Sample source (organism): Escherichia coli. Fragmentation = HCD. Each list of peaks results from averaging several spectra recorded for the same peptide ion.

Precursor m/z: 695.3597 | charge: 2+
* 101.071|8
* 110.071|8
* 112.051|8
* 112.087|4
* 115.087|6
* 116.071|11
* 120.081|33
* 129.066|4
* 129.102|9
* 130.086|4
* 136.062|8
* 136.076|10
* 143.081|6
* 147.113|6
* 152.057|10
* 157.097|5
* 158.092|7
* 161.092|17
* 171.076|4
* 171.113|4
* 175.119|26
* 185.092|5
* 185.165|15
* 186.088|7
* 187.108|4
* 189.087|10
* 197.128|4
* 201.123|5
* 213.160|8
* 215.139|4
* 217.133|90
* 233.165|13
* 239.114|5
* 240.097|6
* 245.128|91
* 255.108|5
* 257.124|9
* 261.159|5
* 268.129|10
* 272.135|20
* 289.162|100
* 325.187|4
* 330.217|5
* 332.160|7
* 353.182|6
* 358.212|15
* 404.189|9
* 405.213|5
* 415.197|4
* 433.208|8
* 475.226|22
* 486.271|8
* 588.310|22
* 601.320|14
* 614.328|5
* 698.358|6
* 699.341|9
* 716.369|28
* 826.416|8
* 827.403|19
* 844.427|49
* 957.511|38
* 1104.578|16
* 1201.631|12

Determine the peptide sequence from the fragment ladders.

The 2+ precursor at m/z 695.3597 corresponds to a neutral mass of 1388.705 Da.

The y ions, taken from the C-terminus, build up from water plus a proton (19.018):
y1 175.119: +156.101 = R
y2 289.162: +114.043 = N
y3 404.189: +115.027 = D
y4 475.226: +71.037 = A
y5 588.310: +113.084 = L/I
y6 716.369: +128.059 = Q
y7 844.427: +128.058 = Q
y8 957.511: +113.084 = L/I
y9 1104.578: +147.067 = F
y10 1201.631: +97.053 = P
MH+ minus the last y ion: 188.08 = maybe G + M, or S + T; order not shown

Here is the b series, read from the N-terminus and starting from a proton (1.007):
b2 189.087: +188.080 = maybe G + M, or S + T; order not shown
b4 433.208: +244.121 = maybe F + P, or L/I + M; order not shown

These steps get as far as [188.080 Da]PFLQQLADNR, leaving the gaps open. L = Leu or Ile.

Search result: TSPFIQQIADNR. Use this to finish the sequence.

188.080 Da is TS, whose residues add up to 188.080.
Peptide mass: 1388.705 Da (calculated).

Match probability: 0.99
Peaks accounted for:
imm. Q 101.07
imm. R-NH3 112.09
imm. F 120.08
int(SP-CO) 157.10
y1-NH3+ 158.09
a2+ 161.09
b2-H2O+ 171.08
y1+ 175.12
int(SP) 185.09
b2+ 189.09
int(PF-CO) 217.13
int(FI-CO) 233.17
int(PF) 245.13
int(QQ) 257.12
int(FI) 261.16
b3-H2O+ 268.13
y2-NH3+ 272.14
y2+ 289.16
int(SPF) 332.16
int(PFI) 358.21
y3+ 404.19
a4+ 405.21
b4-H2O+ 415.20
b4+ 433.21
y4+ 475.23
int(PFIQ) 486.27
y5+ 588.31
y10++ 601.32
int(PFIQQ) 614.33
y6-H2O+ 698.36
y6-NH3+ 699.34
y6+ 716.37
y7-H2O+ 826.42
y7-NH3+ 827.40
y7+ 844.43
y8+ 957.51
y9+ 1104.58
y10+ 1201.63